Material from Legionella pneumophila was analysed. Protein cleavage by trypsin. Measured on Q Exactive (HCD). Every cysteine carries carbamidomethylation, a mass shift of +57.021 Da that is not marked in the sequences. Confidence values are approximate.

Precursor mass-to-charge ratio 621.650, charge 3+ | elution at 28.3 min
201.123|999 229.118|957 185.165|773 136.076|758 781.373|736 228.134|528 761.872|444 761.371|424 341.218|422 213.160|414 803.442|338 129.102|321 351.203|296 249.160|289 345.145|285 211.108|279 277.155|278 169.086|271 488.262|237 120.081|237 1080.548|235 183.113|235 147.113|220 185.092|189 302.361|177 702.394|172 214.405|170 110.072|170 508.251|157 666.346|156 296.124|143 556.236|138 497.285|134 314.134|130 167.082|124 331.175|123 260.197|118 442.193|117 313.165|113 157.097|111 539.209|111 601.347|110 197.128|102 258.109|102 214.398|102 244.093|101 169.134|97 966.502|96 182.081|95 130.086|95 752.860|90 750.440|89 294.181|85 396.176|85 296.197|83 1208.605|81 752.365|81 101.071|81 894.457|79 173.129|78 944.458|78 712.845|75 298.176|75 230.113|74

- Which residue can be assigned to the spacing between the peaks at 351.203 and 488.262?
  The spacing comes out at 137.059. That corresponds to histidine (H), residue mass 137.059.

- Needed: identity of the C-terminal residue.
  The residue is lysine (K).

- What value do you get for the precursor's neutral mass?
  1861.928 Da; that is (m/z − 1.00728) times 3.

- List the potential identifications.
  EVIPSEQNYTTLHGFK 0.99

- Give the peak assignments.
  201.12	a2
229.12	b2
185.17	int(VI-CO)
136.08	immonium Y
761.87	y13^2 M+1
761.37	y13^2
213.16	int(VI)
803.44	y7
129.10	y1-H2O
351.20	y3
211.11	b2-H2O
277.16	y2-NH3
488.26	y4
120.08	immonium F
1080.55	y9
147.11	y1
185.09	int(PS)
702.39	y6
110.07	immonium H
296.12	int(PSE-H2O)
556.24	int(PSEQN)
314.13	int(PSE)
167.08	int(PS-H2O)
442.19	int(PSEQ)
157.10	int(PS-CO)
601.35	y5
258.11	int(EQ)
966.50	y8
130.09	y1-NH3
752.86	y13-NH3^2
294.18	y2
1208.61	y10
752.37	y13-H2O^2
101.07	immonium Q
712.85	y12^2
298.18	int(IPS)
230.11	int(EQ-CO)

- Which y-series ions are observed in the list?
  y1, y2, y3, y4, y5, y6, y7, y8, y9, y10, y12 and y13.

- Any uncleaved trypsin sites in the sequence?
  The peptide contains none.